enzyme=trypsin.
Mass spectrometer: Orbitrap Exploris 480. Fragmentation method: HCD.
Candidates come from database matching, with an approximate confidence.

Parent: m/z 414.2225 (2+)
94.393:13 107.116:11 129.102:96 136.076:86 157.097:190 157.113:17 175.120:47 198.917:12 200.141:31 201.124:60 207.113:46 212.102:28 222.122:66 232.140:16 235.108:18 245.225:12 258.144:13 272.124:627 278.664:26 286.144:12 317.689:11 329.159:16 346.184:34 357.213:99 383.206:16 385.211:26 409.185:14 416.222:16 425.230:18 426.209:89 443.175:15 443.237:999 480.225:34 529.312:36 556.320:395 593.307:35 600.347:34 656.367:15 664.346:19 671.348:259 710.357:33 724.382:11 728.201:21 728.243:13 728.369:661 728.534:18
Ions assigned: y1 +R at 175.120, y2 +G at 232.140, y3 +N at 346.184, y4 +P at 443.237, y4++ at 222.122, y5 +L at 556.320, y5++ at 278.664, y6 +D at 671.348, y7 +G at 728.369, b2 +VG at 157.097, b3 +D at 272.124, b4 +L at 385.211, y3-NH3 at 329.159, y4-NH3 at 426.209, y7-H2O at 710.357, a2 at 129.102, a4 at 357.213, int PN at 212.102
Ranking:
#1 VGDLPNGR (very high)
PTMs: none
Chemical formula: C34H58N12O12
Measured neutral mass: 826.430 Da